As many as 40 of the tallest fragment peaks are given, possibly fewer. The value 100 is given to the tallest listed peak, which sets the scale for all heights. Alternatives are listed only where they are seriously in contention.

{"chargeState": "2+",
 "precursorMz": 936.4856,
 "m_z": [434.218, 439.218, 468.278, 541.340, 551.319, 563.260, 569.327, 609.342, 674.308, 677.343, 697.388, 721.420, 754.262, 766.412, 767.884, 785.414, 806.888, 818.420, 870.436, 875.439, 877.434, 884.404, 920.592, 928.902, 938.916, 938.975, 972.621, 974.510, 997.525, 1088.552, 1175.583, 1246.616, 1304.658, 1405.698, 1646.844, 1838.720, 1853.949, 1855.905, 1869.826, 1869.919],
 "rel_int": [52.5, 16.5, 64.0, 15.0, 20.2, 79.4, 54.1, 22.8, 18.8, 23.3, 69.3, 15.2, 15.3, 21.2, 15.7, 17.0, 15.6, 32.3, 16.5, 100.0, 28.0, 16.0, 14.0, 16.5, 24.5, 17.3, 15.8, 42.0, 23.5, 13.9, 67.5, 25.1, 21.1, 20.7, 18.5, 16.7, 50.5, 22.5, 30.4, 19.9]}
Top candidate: [Delta:H(2)C(2)]-LSLQTGASNVGAAIEQMR
Probability correct: 0.90
Lower-ranked matches: n/a
Theoretical neutral mass: 1870.9571 Da | Mass error: -0.2 ppm | Intensity explained: 56% | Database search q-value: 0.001 | From protein: Collagen alpha-5(VI) chain (Col6a5, A6H584) | Protein's organism: Mus musculus | Measured neutral mass: 1870.957 Da | Order not shown by the fragments: L1-Q4, A12-I14, Q16-R18
Explained peaks: 875.439: y8 | 563.260: y4 | 697.388: b7 | 1175.583: y11 | 468.278: b4 | 569.327: b5 | 434.218: y3 | 974.510: y9 | 818.420: y7 | 1246.616: y12 | 997.525: b10 | 766.412: b8-H2O | 551.319: b5-H2O | 1088.552: y10

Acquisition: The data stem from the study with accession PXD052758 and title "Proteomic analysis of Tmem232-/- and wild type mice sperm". Sampled organism(s): Mus musculus. Recorded for this sample: material: sperm from caudal epididymis; time: 8 weeks old; multiplexed genotypes: Tmem232 knockout and wild type. Digestion enzyme: trypsin. The instrument in this experiment was timsTOF Pro. The peak lists were processed by MaxQuant, which moves fragments of known charge to their 1+ m/z.